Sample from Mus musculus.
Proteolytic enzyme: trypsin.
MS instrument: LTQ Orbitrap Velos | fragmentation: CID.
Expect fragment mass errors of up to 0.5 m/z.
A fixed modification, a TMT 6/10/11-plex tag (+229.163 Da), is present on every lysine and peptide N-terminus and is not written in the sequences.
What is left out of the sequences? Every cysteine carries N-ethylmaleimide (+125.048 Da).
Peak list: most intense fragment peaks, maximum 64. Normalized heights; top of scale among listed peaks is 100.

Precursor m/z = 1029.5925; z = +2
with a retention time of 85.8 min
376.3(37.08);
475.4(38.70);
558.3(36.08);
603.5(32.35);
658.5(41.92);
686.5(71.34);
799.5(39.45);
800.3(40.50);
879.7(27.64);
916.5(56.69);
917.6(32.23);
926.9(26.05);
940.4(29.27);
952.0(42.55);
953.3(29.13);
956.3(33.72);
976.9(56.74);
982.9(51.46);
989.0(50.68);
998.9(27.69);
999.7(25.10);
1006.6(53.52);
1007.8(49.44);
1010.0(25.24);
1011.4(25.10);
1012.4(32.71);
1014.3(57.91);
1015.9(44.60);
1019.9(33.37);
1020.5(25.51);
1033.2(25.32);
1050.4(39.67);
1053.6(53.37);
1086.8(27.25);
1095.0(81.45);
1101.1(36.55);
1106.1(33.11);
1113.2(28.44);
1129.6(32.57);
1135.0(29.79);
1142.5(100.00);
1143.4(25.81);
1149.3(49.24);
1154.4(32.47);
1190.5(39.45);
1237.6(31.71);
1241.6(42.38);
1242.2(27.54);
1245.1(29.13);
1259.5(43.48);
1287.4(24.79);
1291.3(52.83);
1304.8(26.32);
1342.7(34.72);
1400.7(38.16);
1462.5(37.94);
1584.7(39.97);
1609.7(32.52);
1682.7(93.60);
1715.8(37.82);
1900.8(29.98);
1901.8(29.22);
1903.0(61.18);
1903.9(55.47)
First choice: LSQQLCDVTLQVK
Conf.: 99%
Mods: only the fixed ones; Mass error: +5.2 ppm; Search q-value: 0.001; From protein: Kelch-like ECH-associated protein 1 (Keap1, Q9Z2X8); Order not shown by the fragments: S2-Q3, C6-D7
Peak identities:
376.3(37.08) <y1+>;
475.4(38.70) <y2+>;
558.3(36.08) <b3+>;
603.5(32.35) <y3+>;
658.5(41.92) <unknown>;
686.5(71.34) <b4+>;
799.5(39.45) <b5+>;
800.3(40.50) <unknown>;
879.7(27.64) <unknown>;
916.5(56.69) <y6+>;
917.6(32.23) <y6+ 13C>;
926.9(26.05) <unknown>;
940.4(29.27) <unknown>;
952.0(42.55) <unknown>;
953.3(29.13) <unknown>;
956.3(33.72) <unknown>;
976.9(56.74) <unknown>;
982.9(51.46) <unknown>;
989.0(50.68) <unknown>;
998.9(27.69) <unknown>;
999.7(25.10) <unknown>;
1006.6(53.52) <unknown>;
1007.8(49.44) <unknown>;
1010.0(25.24) <unknown>;
1011.4(25.10) <unknown>;
1012.4(32.71) <unknown>;
1014.3(57.91) <unknown>;
1015.9(44.60) <unknown>;
1019.9(33.37) <unknown>;
1020.5(25.51) <precursor-H2O++>;
1033.2(25.32) <unknown>;
1050.4(39.67) <unknown>;
1053.6(53.37) <unknown>;
1086.8(27.25) <unknown>;
1095.0(81.45) <unknown>;
1101.1(36.55) <unknown>;
1106.1(33.11) <unknown>;
1113.2(28.44) <unknown>;
1129.6(32.57) <unknown>;
1135.0(29.79) <unknown>;
1142.5(100.00) <b7+>;
1143.4(25.81) <b7+ 13C>;
1149.3(49.24) <unknown>;
1154.4(32.47) <unknown>;
1190.5(39.45) <unknown>;
1237.6(31.71) <unknown>;
1241.6(42.38) <b8+>;
1242.2(27.54) <unknown>;
1245.1(29.13) <unknown>;
1259.5(43.48) <y8+>;
1287.4(24.79) <unknown>;
1291.3(52.83) <unknown>;
1304.8(26.32) <unknown>;
1342.7(34.72) <b9+>;
1400.7(38.16) <unknown>;
1462.5(37.94) <unknown>;
1584.7(39.97) <unknown>;
1609.7(32.52) <unknown>;
1682.7(93.60) <b12+>;
1715.8(37.82) <y12+>;
1900.8(29.98) <unknown>;
1901.8(29.22) <unknown>;
1903.0(61.18) <unknown>;
1903.9(55.47) <unknown>